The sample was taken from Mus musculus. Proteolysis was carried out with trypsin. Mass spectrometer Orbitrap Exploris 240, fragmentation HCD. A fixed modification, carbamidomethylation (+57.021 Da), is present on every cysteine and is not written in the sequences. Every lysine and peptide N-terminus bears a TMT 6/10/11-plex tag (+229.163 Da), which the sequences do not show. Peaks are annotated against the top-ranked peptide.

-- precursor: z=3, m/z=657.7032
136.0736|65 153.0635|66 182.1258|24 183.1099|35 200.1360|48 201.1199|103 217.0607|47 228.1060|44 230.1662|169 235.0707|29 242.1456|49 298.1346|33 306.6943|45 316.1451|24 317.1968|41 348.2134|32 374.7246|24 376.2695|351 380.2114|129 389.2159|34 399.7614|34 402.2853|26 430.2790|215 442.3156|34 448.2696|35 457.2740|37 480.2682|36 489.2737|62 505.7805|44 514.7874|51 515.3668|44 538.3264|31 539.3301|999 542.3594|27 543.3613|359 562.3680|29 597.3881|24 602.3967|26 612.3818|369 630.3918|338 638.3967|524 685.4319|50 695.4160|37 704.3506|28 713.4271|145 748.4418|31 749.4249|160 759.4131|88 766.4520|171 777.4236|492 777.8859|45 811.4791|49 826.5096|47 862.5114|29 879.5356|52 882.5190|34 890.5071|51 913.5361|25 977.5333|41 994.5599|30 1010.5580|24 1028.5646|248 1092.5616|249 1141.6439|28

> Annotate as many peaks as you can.
Y immonium (136.0736), internal-LS-H2O (183.1099), internal-LS (201.1199), internal-SM[Oxidation]-H2O (217.0607), tag ion (230.1662), internal-SM[Oxidation] (235.0707), internal-LQ (242.1456), internal-LSD-H2O (298.1346), internal-LSD (316.1451), b1 (317.1968), y1 (376.2695), a2 (402.2853), b2 (430.2790), y6-NH3 2+ (489.2737), a3 (515.3668), y2 (539.3301), b3 (543.3613), a4 (602.3967), b4-H2O (612.3818), b4 (630.3918), y3 (638.3967), b5-CH4SO (713.4271), y4-H2O (748.4418), y4-NH3 (749.4249), b5-H2O (759.4131), y4 (766.4520), b5 (777.4236), b6-CH4SO (826.5096), y5-NH3 (862.5114), y5 (879.5356), b6 (890.5071), b7-CH4SO (913.5361), y6-NH3 (977.5333), y6 (994.5599), b8-CH4SO (1028.5646), b8 (1092.5616), b9-CH4SO (1141.6439)

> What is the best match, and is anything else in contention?
SLLSM[Oxidation]LSDLQVYK, 99%

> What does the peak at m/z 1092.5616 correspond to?
The ion b8 accounts for m/z 1092.5616: the first 8 residues (SLLSMLSD), charge 1+.

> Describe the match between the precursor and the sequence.
We calculate m/z 657.7127, so the error is -14.5 ppm.

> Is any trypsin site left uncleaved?
No, none.